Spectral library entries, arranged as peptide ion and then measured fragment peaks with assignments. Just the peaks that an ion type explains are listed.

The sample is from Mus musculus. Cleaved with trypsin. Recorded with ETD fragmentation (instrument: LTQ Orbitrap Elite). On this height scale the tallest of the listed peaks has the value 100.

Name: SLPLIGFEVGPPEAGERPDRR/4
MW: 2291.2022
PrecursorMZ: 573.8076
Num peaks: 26
159.1002 80 z1
315.2005 38 c3
342.1939 14 z5^2+
406.7157 22 z6^2+
430.2273 22 z3
435.2272 17 z7^2+
470.7456 50 z8^2+
535.2668 14 z9^2+
598.3932 13 c6
660.8279 49 z12^2+
710.3605 14 z13^2+
730.3906 100 z20^3+
774.8809 19 z14^2+
848.4247 17 z15^2+
874.4911 13 c8
876.9288 17 z16^2+
932.5012 23 c18^2+
933.4861 17 z17^2+
941.4875 16 z8+H
973.5739 40 c9
990.0177 39 c19^2+
990.5129 53 c19^2+ 13C
1068.0641 97 c20^2+
1321.6559 19 z12+H
1353.7346 24 c13
1481.7844 14 c15
Certainty: 98%

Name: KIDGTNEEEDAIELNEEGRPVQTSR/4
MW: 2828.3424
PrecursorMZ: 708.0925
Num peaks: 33
159.1005 53 z1
246.1311 30 z2
259.2128 69 c2
347.1792 93 z3
374.2374 24 c3
431.2602 58 c4
475.2370 35 z4
532.3086 100 c5
574.3063 34 z5
646.3509 70 c6
685.3431 35 z12^2+
749.8712 50 z13^2+
750.3722 55 z13^2+ 13C
775.3961 44 c7
806.4113 23 z14^2+
841.9229 40 z15^2+
899.4519 34 z16^2+
899.9504 44 z16^2+ 13C
904.4348 50 c8
963.9685 43 z17^2+
1028.4803 21 z18^2+
1028.9828 40 z18^2+ 13C
1033.4871 44 c9
1093.0092 67 z19^2+
1129.0280 22 c20^2+
1129.5260 39 c20^2+ 13C
1148.5020 39 c10
1150.0345 70 z20^2+
1242.6046 65 c22^2+
1286.5793 52 z23^2+
1332.6365 52 c12
1336.6309 47 c24^2+
1461.6578 21 c13
Certainty: 99%

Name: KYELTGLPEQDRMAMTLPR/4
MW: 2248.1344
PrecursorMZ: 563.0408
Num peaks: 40
159.1000 43 z1
309.1919 81 c2
369.2368 80 z3
438.2350 45 c3
470.2844 37 z4
480.2549 65 z8^2+
537.7694 85 z9^2+
551.3162 33 c4
601.3222 63 z5
601.7990 47 z10^2+
652.3685 34 c5
666.3156 40 z11^2+
666.8215 43 z11^2+ 13C
672.3637 70 z6
709.3889 47 c6
724.3807 100 c12^2+
771.3864 56 z13^2+
789.9024 86 c13^2+
799.8895 23 z14^2+
800.3970 28 z14^2+ 13C
803.4020 85 z7
819.4249 21 y7
825.4195 75 c14^2+
825.9181 84 c14^2+ 13C
850.4240 28 z15^2+
850.9227 36 z15^2+ 13C
890.9377 42 c15^2+
906.9597 39 z16^2+
907.4656 52 z16^2+ 13C
919.5284 49 c8
941.4618 77 c16^2+
971.4848 52 z17^2+
971.9898 72 z17^2+ 13C
1046.5222 40 c18^2+
1047.0267 57 c18^2+ 13C
1048.5665 42 c9
1075.5315 35 z9+H
1176.6222 69 c10
1291.6581 36 c11
1542.7847 20 z13+H
Certainty: 99%